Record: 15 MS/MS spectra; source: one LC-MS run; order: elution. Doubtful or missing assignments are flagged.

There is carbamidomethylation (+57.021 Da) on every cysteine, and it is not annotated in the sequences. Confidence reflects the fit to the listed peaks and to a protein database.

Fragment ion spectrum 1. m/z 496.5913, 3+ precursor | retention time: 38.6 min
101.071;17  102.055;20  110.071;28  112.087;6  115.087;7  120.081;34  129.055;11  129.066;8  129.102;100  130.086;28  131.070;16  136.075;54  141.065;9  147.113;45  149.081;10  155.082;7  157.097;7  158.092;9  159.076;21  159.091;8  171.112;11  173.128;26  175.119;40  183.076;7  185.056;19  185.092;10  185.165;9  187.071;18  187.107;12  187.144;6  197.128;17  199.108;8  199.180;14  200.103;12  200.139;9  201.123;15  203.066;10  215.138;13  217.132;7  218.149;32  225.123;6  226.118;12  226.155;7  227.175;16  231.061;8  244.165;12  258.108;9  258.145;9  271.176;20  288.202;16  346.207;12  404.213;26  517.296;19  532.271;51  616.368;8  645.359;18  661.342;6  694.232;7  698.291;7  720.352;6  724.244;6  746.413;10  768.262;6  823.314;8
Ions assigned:
| m/z | ion |
|---|---|
| 101.071 | imm Q |
| 112.087 | imm R-NH3 |
| 158.092 | y_1-NH3 |
| 173.128 | a_2 |
| 175.119 | y_1 |
| 201.123 | b_2 |
| 258.145 | b_3 |
| 661.342 | y_5 |
Assignment: TVGNVSPTAQMVQR - 90%
Molecular formula: C61H106N20O21S

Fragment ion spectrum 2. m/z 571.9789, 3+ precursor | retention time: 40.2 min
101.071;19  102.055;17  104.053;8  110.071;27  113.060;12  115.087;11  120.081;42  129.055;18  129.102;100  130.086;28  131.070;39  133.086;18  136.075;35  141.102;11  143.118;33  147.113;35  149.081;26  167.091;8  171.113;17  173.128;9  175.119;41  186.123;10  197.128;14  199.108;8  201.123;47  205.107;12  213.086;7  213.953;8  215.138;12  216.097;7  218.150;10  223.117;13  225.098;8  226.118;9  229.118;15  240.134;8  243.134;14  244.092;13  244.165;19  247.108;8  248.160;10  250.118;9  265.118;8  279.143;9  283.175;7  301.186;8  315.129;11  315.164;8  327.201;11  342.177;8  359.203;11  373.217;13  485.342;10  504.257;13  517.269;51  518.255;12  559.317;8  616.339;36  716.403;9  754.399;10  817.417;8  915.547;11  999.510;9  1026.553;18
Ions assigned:
| m/z | ion |
|---|---|
| 102.055 | imm E |
| 104.053 | imm M |
| 143.118 | a_2 |
| 171.113 | b_2 |
| 175.119 | y_1 |
| 342.177 | y_3-NH3 |
| 359.203 | y_3 |
| 517.269 | y_5 |
| 616.339 | y_6 |
| 999.510 | b_9 |
| 1026.553 | y_10 |
Assignment: AVLM[+15.9949]EKPDVVVGTPSR - 90%
Molecular formula: C74H128N20O24S

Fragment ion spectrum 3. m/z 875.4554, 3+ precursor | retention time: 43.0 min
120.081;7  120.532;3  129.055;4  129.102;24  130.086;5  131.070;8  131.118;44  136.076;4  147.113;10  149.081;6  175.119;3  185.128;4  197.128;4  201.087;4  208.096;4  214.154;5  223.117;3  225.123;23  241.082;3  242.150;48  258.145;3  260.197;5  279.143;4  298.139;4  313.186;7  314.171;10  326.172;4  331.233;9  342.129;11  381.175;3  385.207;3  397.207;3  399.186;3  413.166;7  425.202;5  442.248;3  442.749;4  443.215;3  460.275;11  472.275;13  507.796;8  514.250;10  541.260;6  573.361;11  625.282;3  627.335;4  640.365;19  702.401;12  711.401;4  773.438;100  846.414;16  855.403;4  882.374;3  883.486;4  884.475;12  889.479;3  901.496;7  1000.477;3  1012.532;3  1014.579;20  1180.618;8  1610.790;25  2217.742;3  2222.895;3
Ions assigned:
| m/z | ion |
|---|---|
| 120.081 | imm F |
| 129.102 | y_1-H2O |
| 130.086 | y_1-NH3 |
| 147.113 | y_1 |
| 260.197 | y_2 |
| 331.233 | y_3 |
| 342.129 | b_3 |
| 460.275 | y_4 |
Assignment: PEDILHFMETRFFKLLM[+15.9949]EAIK - 75%

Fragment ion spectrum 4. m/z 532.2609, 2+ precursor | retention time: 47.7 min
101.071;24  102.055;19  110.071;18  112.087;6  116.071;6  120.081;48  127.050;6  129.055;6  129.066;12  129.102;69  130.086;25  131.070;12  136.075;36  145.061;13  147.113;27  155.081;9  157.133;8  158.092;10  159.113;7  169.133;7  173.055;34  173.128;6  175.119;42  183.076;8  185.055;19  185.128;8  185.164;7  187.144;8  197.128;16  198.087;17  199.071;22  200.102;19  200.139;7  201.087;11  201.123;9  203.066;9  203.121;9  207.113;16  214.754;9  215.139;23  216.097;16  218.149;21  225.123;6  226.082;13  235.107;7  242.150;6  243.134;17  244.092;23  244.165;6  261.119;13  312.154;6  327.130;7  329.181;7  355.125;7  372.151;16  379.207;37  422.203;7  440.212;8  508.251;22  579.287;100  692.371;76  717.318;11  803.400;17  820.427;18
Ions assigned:
| m/z | ion |
|---|---|
| 101.071 | imm Q |
| 102.055 | imm E |
| 112.087 | imm R-NH3 |
| 158.092 | y_1-NH3 |
| 175.119 | y_1 |
| 226.082 | b_2-NH3 |
| 355.125 | b_3-NH3 |
| 372.151 | b_3 |
| 579.287 | y_5 |
| 692.371 | y_6 |
| 803.400 | y_7-H2O |
Assignment: NQELLSM[+15.9949]GR - 30%

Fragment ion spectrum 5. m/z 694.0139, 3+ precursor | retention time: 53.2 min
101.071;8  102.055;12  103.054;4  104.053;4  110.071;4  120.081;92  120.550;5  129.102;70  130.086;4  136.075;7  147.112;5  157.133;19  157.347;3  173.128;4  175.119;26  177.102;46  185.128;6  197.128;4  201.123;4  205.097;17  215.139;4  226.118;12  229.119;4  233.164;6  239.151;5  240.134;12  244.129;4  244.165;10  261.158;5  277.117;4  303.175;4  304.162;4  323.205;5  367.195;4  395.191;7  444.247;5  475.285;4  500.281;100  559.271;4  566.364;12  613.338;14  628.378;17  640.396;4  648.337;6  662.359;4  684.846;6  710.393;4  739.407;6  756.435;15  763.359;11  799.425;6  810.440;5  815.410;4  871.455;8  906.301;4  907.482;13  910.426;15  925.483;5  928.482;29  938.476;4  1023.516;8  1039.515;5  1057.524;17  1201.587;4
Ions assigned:
| m/z | ion |
|---|---|
| 101.071 | imm Q |
| 102.055 | imm E |
| 120.081 | imm F |
| 175.119 | y_1 |
| 177.102 | a_2 |
| 197.128 | internal PV |
| 201.123 | internal LD-CO |
| 205.097 | b_2 |
| 229.119 | internal LD |
| 233.164 | internal FL-CO |
| 244.129 | internal DK |
| 261.158 | internal FL |
| 304.162 | y_2 |
| 444.247 | internal SDKL |
| 500.281 | y_4 |
| 628.378 | y_5 |
| 648.337 | b_6 |
| 739.407 | y_6-NH3 |
| 756.435 | y_6 |
| 763.359 | b_7 |
| 871.455 | y_7 |
| 910.426 | b_8 |
| 928.482 | y_8 |
| 938.476 | y_16^2+ |
| 1023.516 | b_9 |
| 1039.515 | y_9-H2O |
| 1057.524 | y_9 |
Assignment: GFSDKLDFLEGDQKPVER - 99%
Molecular formula: C92H142N24O31

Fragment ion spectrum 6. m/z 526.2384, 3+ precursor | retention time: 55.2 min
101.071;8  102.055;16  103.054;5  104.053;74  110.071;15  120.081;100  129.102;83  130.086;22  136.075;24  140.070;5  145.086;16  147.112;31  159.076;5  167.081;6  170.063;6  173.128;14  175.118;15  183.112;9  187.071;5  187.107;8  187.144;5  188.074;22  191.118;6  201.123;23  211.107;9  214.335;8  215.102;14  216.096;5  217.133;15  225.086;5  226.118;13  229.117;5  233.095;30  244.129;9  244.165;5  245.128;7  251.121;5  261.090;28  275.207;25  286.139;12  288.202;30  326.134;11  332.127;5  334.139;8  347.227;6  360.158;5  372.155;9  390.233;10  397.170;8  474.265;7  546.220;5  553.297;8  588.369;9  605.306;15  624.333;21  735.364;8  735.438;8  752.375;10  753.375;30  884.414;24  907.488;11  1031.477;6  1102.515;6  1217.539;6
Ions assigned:
| m/z | ion |
|---|---|
| 102.055 | imm E |
| 104.053 | imm M |
| 120.081 | imm F |
| 129.102 | y_1-H2O |
| 130.086 | y_1-NH3 |
| 136.075 | imm Y |
| 147.112 | y_1 |
| 159.076 | internal DA-CO |
| 187.071 | internal DA |
| 187.107 | y_3-NH3^2+ |
| 201.123 | internal EV-CO |
| 211.107 | internal EV-H2O |
| 215.102 | internal VD |
| 229.117 | internal EV |
| 233.095 | a_2 |
| 244.129 | internal DK |
| 261.090 | b_2 |
| 275.207 | y_2 |
| 286.139 | internal VDA |
| 332.127 | internal MEA |
| 334.139 | internal DAF |
| 360.158 | b_3 |
| 390.233 | y_3 |
| 546.220 | b_5 |
| 553.297 | y_4 |
| 624.333 | y_5 |
| 735.364 | y_6-H2O |
| 753.375 | y_6 |
| 884.414 | y_7 |
| 1031.477 | y_8 |
| 1102.515 | y_9 |
| 1217.539 | y_10 |
Assignment: MEVDAFMEAYDKK - 99%
Molecular formula: C69H105N15O23S2

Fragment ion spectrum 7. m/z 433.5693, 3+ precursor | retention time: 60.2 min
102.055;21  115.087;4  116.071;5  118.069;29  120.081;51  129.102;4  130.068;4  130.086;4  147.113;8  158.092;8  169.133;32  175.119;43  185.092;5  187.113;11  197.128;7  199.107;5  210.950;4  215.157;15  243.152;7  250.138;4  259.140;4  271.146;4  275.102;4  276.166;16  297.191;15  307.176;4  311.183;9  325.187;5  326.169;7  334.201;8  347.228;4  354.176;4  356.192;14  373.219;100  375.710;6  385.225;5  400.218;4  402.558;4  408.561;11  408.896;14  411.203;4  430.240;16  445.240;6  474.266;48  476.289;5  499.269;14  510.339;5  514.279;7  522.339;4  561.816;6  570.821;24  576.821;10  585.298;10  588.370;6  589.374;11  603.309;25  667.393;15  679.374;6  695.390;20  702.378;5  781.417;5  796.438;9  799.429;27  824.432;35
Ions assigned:
| m/z | ion |
|---|---|
| 158.092 | y_1-NH3 |
| 175.119 | y_1 |
| 187.113 | y_3^2+ |
| 259.140 | y_2-NH3 |
| 276.166 | y_2 |
| 356.192 | y_3-NH3 |
| 373.219 | y_3 |
| 474.266 | y_4 |
Assignment: RTHTGKSGTPTR - 50%

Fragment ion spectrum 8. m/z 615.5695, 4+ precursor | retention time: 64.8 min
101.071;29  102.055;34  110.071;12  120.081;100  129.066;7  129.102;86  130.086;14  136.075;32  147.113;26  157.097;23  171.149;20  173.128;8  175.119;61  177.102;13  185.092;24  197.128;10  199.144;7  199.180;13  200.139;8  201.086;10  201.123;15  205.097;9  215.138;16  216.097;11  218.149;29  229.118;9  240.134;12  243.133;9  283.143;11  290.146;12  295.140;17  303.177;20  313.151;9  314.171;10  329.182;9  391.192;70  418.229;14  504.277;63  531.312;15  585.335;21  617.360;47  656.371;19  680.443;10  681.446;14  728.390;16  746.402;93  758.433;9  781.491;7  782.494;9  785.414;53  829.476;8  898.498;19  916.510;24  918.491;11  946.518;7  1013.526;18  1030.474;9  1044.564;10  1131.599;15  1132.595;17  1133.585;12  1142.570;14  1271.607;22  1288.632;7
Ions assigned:
| m/z | ion |
|---|---|
| 102.055 | imm E |
| 175.119 | y_1 |
| 290.146 | y_2 |
| 314.171 | internal LEA |
| 391.192 | y_3 |
| 504.277 | y_4 |
| 585.335 | b_5 |
| 617.360 | y_5 |
| 656.371 | b_6 |
| 728.390 | y_6-H2O |
| 746.402 | y_6 |
| 785.414 | b_7 |
| 898.498 | b_8 |
| 946.518 | y_8 |
| 1013.526 | b_9 |
| 1142.570 | b_10 |
| 1271.607 | b_11 |
Assignment: VSRLEAELDEEKNTVELLTDR - 99%
Molecular formula: C103H175N29O40

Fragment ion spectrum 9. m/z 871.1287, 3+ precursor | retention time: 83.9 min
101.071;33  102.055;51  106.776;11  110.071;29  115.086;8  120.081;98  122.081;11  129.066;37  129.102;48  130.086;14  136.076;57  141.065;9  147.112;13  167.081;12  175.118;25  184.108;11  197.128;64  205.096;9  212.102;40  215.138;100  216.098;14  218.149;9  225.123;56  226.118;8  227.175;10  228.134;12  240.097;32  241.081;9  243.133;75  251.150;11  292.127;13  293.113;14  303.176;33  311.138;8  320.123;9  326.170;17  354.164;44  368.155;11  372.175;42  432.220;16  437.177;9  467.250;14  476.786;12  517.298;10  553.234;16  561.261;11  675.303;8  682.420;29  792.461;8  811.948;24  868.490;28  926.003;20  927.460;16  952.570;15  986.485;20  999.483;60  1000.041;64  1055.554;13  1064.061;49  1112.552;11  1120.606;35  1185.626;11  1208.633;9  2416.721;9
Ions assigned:
| m/z | ion |
|---|---|
| 102.055 | a_1 |
| 120.081 | imm F |
| 175.118 | y_1 |
| 184.108 | internal NP-CO |
| 212.102 | internal NP |
| 215.138 | a_2 |
| 225.123 | b_2-H2O |
| 227.175 | internal LL |
| 228.134 | internal NL |
| 243.133 | b_2 |
| 354.164 | b_3-H2O |
| 372.175 | b_3 |
| 467.250 | b_4-H2O |
| 476.786 | y_8^2+ |
| 682.420 | y_6 |
| 811.948 | y_15^2+ |
| 868.490 | y_16^2+ |
| 926.003 | y_17^2+ |
| 952.570 | y_8 |
| 1055.554 | y_19-NH3^2+ |
| 1064.061 | y_19^2+ |
| 1120.606 | y_20^2+ |
| 1208.633 | y_11-NH3 |
Assignment: ELELEFDLGNLLASDRNPPTVLR - 90%
Molecular formula: C115H187N31O38

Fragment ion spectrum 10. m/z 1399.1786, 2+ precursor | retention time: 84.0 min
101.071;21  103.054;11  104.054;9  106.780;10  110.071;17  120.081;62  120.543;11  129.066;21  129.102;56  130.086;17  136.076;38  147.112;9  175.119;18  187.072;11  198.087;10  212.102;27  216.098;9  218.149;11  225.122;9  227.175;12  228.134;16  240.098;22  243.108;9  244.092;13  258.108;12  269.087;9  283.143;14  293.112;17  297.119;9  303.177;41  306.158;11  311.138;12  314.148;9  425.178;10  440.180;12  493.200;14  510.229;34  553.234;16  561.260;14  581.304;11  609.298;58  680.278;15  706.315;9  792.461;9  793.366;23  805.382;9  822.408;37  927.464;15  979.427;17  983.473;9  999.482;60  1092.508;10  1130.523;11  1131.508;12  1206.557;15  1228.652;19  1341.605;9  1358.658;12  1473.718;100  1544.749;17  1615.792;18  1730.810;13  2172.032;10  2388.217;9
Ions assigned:
| m/z | ion |
|---|---|
| 101.071 | a_1 |
| 104.054 | imm M |
| 175.119 | y_1 |
| 225.122 | b_2-NH3 |
| 258.108 | internal DAA |
| 306.158 | y_2 |
| 510.229 | b_5-NH3 |
| 609.298 | b_6-NH3 |
| 680.278 | y_5 |
| 793.366 | y_6 |
| 822.408 | b_8-NH3 |
| 979.427 | y_8 |
| 1092.508 | y_9 |
| 1206.557 | y_10 |
| 1358.658 | y_12-H2O |
| 1473.718 | y_13 |
| 1544.749 | y_14 |
| 1615.792 | y_15 |
| 1730.810 | y_16 |
| 2172.032 | y_20 |
Assignment: QLGNNVNVEVDAAPGLNLGEIMNEMR - 90%
Molecular formula: C116H193N35O41S2

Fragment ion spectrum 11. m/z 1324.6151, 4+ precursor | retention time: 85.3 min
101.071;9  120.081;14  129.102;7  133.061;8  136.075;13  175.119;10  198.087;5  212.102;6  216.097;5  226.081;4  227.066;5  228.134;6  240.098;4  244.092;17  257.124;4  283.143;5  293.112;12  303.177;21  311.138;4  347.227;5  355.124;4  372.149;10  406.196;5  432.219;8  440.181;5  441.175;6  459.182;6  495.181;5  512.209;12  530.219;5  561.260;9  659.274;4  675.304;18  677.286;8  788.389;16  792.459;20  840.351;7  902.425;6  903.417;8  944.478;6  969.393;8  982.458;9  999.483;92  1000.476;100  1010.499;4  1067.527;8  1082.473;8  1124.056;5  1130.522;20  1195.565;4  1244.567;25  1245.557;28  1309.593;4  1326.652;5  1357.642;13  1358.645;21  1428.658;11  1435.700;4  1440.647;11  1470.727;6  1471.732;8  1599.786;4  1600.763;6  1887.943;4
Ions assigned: no assignments
Assignment: not identified

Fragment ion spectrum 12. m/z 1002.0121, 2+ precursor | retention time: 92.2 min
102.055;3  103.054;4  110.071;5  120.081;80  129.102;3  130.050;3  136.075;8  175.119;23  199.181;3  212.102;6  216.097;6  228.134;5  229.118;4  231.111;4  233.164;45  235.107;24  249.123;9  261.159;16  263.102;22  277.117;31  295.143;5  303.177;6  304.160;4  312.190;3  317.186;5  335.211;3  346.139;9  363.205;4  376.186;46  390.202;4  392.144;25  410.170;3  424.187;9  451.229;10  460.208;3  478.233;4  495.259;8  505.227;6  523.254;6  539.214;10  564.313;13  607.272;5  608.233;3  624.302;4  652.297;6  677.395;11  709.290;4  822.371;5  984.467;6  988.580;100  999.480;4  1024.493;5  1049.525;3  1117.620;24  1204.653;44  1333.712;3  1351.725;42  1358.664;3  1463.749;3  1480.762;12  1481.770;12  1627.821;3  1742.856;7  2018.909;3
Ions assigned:
| m/z | ion |
|---|---|
| 102.055 | imm E |
| 120.081 | imm F |
| 175.119 | y_1 |
| 229.118 | internal ID |
| 233.164 | a_2 |
| 235.107 | internal FS |
| 249.123 | internal FE-CO |
| 261.159 | b_2 |
| 263.102 | internal DF |
| 277.117 | internal FE |
| 304.160 | y_2 |
| 312.190 | internal PTI |
| 376.186 | b_3 |
| 390.202 | internal LFE |
| 392.144 | internal DFE |
| 424.187 | internal FEF |
| 451.229 | y_3 |
| 495.259 | a_4 |
| 505.227 | internal IDFE |
| 523.254 | b_4 |
| 539.214 | internal DFEF |
| 564.313 | y_4 |
| 624.302 | a_5 |
| 652.297 | b_5 |
| 677.395 | y_5 |
| 988.580 | y_8 |
| 1117.620 | y_9 |
| 1204.653 | y_10 |
| 1333.712 | y_11-H2O |
| 1351.725 | y_11 |
| 1463.749 | y_12-NH3 |
| 1480.762 | y_12 |
| 1481.770 | y_12 isotope |
| 1627.821 | y_13 |
| 1742.856 | y_14 |
Assignment: FIDFEFSEPTIILFER - 99%
Molecular formula: C97H139N19O27

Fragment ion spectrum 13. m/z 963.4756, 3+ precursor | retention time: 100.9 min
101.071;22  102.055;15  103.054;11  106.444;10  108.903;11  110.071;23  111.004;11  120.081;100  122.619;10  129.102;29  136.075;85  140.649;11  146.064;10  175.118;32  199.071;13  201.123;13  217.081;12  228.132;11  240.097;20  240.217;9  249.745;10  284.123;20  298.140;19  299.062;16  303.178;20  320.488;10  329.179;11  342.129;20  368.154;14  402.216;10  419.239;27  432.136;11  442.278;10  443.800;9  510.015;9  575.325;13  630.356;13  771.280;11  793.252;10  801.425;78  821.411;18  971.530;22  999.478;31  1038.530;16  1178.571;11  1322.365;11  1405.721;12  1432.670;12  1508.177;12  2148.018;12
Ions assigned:
| m/z | ion |
|---|---|
| 102.055 | imm E |
| 120.081 | imm F |
| 136.075 | imm Y |
| 175.118 | y_1 |
| 199.071 | internal ES-H2O |
| 217.081 | internal ES |
| 284.123 | internal PEG |
| 342.129 | internal PED |
| 402.216 | y_3-NH3 |
| 419.239 | y_3 |
| 575.325 | y_5 |
| 801.425 | y_7 |
| 971.530 | y_9 |
| 999.478 | y_17^2+ |
| 1038.530 | b_9 |
Assignment: VPFALFESFPEDFYVEGLPEGVPFR - 90%
Molecular formula: C141H194N28O38

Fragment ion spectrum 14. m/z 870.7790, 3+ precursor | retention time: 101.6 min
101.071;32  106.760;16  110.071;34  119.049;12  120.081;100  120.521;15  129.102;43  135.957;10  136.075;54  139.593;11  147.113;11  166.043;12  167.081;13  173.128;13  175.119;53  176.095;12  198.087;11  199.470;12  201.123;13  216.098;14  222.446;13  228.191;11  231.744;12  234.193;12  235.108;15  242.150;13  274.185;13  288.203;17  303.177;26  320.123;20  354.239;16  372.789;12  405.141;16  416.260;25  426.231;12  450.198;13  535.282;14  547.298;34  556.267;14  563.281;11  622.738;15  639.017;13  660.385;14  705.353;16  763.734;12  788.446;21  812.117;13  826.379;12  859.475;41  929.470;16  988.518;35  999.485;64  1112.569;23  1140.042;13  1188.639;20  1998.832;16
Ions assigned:
| m/z | ion |
|---|---|
| 101.071 | imm Q |
| 136.075 | imm Y |
| 175.119 | y_1 |
| 235.108 | b_2 |
| 288.203 | y_2 |
| 405.141 | internal QEM[+15.9949] |
| 416.260 | y_3 |
| 450.198 | b_4 |
| 547.298 | y_4 |
| 563.281 | b_5 |
| 660.385 | y_5 |
| 705.353 | b_7 |
| 763.734 | y_20^3+ |
| 788.446 | y_6 |
| 859.475 | y_7 |
| 929.470 | b_9-NH3 |
| 988.518 | y_8 |
| 1188.639 | y_10 |
Assignment: YASQLAAIQEM[+15.9949]LSSLEAQLMQIR - 99%
Molecular formula: C112H188N30O37S2

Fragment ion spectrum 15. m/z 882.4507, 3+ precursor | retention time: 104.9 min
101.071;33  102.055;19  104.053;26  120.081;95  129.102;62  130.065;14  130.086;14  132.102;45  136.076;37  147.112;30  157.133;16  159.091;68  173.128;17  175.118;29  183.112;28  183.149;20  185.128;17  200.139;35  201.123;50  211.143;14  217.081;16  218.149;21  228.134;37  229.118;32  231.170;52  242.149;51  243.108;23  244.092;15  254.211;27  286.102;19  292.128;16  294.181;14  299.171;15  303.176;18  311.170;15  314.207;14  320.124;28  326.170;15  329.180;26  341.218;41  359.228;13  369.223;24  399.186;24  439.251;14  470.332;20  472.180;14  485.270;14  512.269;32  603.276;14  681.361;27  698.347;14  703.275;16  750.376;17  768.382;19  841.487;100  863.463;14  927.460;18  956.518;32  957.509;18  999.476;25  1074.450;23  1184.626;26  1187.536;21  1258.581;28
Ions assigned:
| m/z | ion |
|---|---|
| 101.071 | imm Q |
| 102.055 | imm E |
| 132.102 | y_1 |
| 159.091 | imm W |
| 201.123 | a_2 |
| 229.118 | b_2 |
| 231.170 | y_2 |
| 299.171 | internal NLA |
| 314.207 | internal LSL |
| 341.218 | y_3-H2O |
| 359.228 | y_3 |
| 485.270 | internal KENL |
| 703.275 | b_6 |
| 1074.450 | b_9 |
| 1187.536 | b_10 |
| 1258.581 | b_11 |
Assignment: LDTDEEKENLALSLWSESLIQVL - 90%
Molecular formula: C117H189N27O42

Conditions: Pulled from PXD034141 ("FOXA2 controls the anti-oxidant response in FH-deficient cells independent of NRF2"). Taxon: Mus musculus. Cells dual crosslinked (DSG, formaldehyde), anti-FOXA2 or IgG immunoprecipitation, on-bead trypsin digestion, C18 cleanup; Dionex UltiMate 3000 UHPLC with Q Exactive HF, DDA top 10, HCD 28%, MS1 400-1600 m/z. Conditions of this sample: strain: Fh1-/- clone 1 cell line; material: cells; genotype: Fh1 knockout; time: 48 hours culture; extract: RIME immunoprecipitation, on-bead tryptic digest. The digest was prepared with trypsin. Which instrument and fragmentation? Q Exactive HF and HCD.